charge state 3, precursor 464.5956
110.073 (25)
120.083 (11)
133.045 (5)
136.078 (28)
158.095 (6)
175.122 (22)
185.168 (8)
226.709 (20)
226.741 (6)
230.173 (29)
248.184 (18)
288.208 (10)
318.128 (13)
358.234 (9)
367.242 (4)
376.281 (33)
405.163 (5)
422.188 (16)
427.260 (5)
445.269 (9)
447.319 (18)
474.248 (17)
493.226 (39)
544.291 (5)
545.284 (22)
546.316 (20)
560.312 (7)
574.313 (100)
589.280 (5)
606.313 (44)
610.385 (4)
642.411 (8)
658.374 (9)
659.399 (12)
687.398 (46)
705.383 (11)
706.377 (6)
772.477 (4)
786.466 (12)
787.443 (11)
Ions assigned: 133.045 [Imm-C(cam)], 158.095 [y1-NH3], 175.122 [y1], 230.173 [cleaved tag], 318.128 [y2-NH3], 358.234 [b2], 405.163 [y3-NH3], 422.188 [y3], 427.260 [b3-H2O], 445.269 [b3], 493.226 [y4], 544.291 [y10-H2O 2+], 546.316 [a4], 574.313 [b4], 589.280 [y5-NH3], 606.313 [y5], 659.399 [a5], 687.398 [b5], 705.383 [y6], 706.377 [y6 M+1], 786.466 [b6]
Best candidate: [+229.1629]-GASEIVLASC[+57.0215]R [0.99]
Modified residues: a TMT 6/10/11-plex tag on the N-terminus and carbamidomethylation on C10
Formula: C55[13C]4H103N16[15N]O19S
Calculated mass: 1390.7441 Da
Explained intensity: 61%
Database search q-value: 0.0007
Neutral mass: 1390.765 Da

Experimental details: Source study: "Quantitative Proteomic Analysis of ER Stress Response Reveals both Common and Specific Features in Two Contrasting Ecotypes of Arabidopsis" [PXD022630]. Organism(s): Arabidopsis thaliana. Sample conditions: material: whole seedlings. The sample was digested using trypsin. Tandem mass spectra were obtained on Q Exactive by means of HCD fragmentation.